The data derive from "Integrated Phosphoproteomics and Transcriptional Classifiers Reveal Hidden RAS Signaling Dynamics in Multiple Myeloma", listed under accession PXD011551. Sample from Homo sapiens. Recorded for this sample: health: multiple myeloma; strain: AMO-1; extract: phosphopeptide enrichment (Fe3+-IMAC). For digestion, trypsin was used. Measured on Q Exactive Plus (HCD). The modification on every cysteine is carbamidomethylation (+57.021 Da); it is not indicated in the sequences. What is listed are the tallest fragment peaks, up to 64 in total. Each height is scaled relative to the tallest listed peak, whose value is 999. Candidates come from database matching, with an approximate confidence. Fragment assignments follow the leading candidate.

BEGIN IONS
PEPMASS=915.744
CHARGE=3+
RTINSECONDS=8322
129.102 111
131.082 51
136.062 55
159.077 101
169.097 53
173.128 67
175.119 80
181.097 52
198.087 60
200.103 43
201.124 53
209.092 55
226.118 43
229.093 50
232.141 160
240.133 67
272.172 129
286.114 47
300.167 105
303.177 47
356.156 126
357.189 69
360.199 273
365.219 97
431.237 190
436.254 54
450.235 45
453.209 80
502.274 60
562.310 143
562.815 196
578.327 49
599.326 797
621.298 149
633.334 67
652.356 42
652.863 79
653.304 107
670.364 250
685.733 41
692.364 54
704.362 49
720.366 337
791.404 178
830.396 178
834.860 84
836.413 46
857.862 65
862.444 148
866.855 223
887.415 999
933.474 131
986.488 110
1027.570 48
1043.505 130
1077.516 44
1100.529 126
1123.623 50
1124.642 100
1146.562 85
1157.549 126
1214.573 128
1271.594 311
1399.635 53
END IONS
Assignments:
| m/z | ion |
|---|---|
| 175.119 | y1 |
| 232.141 | y2 |
| 303.177 | y3 |
| 360.199 | y4 |
| 431.237 | y5 |
| 502.274 | y6 |
| 599.326 | y7 |
| 300.167 | y7^2 |
| 670.364 | y8 |
| 830.396 | y9 |
| 887.415 | y10 |
| 986.488 | y11 |
| 1043.505 | y12 |
| 1100.529 | y13 |
| 1157.549 | y14 |
| 1214.573 | y15 |
| 1271.594 | y16 |
| 159.077 | b2 |
| 356.156 | b5-H3PO4 |
| 453.209 | b6-H3PO4 |
| 621.298 | b8-H3PO4 |
| 720.366 | b9-H3PO4 |
| 791.404 | b10-H3PO4 |
| 862.444 | b11-H3PO4 |
| 933.474 | b12-H3PO4 |
| 131.082 | a2 |
| 169.097 | int(PA) |
| 200.103 | int(AAG) |
| 229.093 | int(GNG) |
| 240.133 | int(APA) |
| 365.219 | int(PPAV) |
| 436.254 | int(PPAVA) |
Candidate sequences:
#1 SAAGS[Phospho]PPAVAAAGSGNGAGGGGGVGCAPAAGAGR | highly likely
Formula: C106H174N39O43PS | Bonds covered: 17 of 33 | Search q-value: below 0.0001 | From protein: Glucocorticoid-induced transcript 1 protein (GLCCI1, Q86VQ1) | Taxon: Homo sapiens | Measured neutral mass: 2744.210 Da | Order not fixed by the main ion series: S1-A2, A3-A18